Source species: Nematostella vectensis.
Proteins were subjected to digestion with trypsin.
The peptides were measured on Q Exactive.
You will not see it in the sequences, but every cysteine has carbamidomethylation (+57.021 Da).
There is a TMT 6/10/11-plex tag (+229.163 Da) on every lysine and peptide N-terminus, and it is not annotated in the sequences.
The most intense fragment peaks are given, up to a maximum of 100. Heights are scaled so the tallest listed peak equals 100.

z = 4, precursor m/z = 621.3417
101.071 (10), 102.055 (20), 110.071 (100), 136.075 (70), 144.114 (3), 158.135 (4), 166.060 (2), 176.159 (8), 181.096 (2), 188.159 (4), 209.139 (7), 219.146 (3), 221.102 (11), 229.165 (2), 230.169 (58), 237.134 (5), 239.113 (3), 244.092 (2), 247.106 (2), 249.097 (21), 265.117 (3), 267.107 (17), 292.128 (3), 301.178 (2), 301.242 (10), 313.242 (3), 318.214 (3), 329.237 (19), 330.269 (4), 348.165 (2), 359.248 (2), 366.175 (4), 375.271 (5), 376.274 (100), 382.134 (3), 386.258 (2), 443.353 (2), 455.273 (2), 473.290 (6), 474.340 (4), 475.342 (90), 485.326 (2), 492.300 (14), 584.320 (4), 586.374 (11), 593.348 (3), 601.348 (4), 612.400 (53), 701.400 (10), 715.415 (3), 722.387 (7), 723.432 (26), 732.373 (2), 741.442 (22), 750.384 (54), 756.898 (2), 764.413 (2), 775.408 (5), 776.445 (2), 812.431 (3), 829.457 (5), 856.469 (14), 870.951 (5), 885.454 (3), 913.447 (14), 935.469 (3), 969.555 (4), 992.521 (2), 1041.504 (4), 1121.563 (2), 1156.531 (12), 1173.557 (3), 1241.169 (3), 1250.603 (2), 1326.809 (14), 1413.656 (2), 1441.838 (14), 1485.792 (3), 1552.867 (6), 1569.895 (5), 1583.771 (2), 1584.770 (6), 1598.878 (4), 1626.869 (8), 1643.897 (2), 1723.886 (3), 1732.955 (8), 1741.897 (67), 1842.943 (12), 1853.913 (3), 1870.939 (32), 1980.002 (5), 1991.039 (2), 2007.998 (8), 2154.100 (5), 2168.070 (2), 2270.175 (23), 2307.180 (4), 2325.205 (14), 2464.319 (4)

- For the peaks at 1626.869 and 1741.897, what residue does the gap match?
  The interval measures 115.028 and matches aspartate (D), residue mass 115.027.

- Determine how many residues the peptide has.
  The peptide has 14 residues.

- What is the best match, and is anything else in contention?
  VYEEYQDKIDEHVK
Est. probability: 99%

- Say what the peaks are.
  [(101.071, "Q immonium"), (102.055, "E immonium"), (110.071, "H immonium"), (136.075, "Y immonium"), (209.139, "internal-HV-CO"), (230.169, "cleaved tag"), (237.134, "internal-HV"), (239.113, "internal-EH-CO"), (244.092, "internal-QD"), (249.097, "internal-EH-H2O"), (267.107, "internal-EH"), (292.128, "internal-YQ"), (301.242, "a1+"), (329.237, "b1+"), (348.165, "internal-EHV-H2O"), (359.248, "y1-NH3+"), (366.175, "internal-EHV"), (376.274, "y1+"), (382.134, "internal-DEH"), (473.290, "internal-DK"), (475.342, "y2+"), (492.300, "b2+"), (586.374, "internal-DKI"), (593.348, "a3+"), (601.348, "internal-QDK"), (612.400, "y3+"), (701.400, "internal-DKID"), (715.415, "internal-KIDE"), (722.387, "a4+"), (723.432, "y4-H2O+"), (732.373, "b4-H2O+"), (741.442, "y4+"), (750.384, "b4+"), (764.413, "internal-YQDK"), (776.445, "y9-H2O++"), (856.469, "y5+"), (885.454, "a5+"), (913.447, "b5+"), (969.555, "y6+"), (1041.504, "b6+"), (1156.531, "b7+"), (1326.809, "y7+"), (1441.838, "y8+"), (1552.867, "y9-NH3+"), (1569.895, "y9+"), (1598.878, "a9+"), (1626.869, "b9+"), (1723.886, "b10-H2O+"), (1732.955, "y10+"), (1741.897, "b10+"), (1842.943, "a11+"), (1853.913, "b11-NH3+"), (1870.939, "b11+"), (1980.002, "a12+"), (1991.039, "y12+"), (2007.998, "b12+"), (2154.100, "y13+")]